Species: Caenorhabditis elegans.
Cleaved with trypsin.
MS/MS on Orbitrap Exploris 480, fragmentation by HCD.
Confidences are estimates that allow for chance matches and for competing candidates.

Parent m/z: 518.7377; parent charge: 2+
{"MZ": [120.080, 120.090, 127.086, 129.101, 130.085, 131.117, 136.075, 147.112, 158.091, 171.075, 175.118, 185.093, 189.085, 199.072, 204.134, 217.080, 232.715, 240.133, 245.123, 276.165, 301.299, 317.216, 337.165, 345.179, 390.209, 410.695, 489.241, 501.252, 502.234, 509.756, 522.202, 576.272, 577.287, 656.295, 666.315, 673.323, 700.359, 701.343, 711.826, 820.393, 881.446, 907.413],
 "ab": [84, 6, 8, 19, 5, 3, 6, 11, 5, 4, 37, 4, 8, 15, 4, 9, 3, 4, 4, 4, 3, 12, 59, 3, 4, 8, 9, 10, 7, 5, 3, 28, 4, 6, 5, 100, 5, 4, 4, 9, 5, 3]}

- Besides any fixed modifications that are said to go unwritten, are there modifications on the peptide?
  None to report.

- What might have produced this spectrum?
  ESFPSNAER - 99%

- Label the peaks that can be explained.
  - y1, 175.118
- y4, 489.241
- y4++, 245.123
- y5, 576.272
- y6, 673.323
- y6++, 337.165
- y7, 820.393
- y7++, 410.695
- y8, 907.413
- b2, 217.080
- y1-NH3, 158.091
- y6-NH3, 656.295
- b2-H2O, 199.072
- a2, 189.085
- int PS, 185.093
- imm. F, 120.080